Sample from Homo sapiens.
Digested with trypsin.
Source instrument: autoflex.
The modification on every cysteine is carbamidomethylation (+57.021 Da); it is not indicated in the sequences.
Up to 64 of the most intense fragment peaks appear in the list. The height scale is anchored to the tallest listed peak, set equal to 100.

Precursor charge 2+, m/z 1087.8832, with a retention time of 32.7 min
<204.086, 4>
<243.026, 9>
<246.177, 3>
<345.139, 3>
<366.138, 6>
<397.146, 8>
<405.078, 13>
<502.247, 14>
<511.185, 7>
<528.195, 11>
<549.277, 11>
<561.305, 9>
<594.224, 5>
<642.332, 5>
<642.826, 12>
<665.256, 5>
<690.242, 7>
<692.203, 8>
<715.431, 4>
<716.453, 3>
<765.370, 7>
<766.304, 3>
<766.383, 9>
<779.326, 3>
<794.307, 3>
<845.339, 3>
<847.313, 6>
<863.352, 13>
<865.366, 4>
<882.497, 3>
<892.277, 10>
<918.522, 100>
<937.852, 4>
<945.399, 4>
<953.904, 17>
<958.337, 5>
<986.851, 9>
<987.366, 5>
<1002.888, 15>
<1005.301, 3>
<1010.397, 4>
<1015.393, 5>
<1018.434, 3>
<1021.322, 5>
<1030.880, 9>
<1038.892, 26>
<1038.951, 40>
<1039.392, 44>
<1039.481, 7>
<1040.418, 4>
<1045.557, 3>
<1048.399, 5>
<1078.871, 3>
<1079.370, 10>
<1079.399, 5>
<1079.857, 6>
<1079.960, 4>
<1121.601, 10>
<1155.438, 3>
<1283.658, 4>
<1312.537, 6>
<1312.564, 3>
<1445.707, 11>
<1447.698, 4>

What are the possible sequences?
#1 SDGHNT(ph)AEEDMEDDTSWR (firm)

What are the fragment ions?
397.146: b4; 511.185: b5; 549.277: y4; 594.224: b6-H3PO4; 665.256: b7-H3PO4; 692.203: b6; 779.326: y6; 794.307: b8-H3PO4; 892.277: b8; 937.852: y16-H3PO4++; 958.337: y15++; 986.851: y16++; 1021.322: b9; 1038.892: precursor-H3PO4++; 1039.392: precursor-H3PO4++ isotope; 1078.871: precursor-H2O++; 1079.370: precursor-NH3++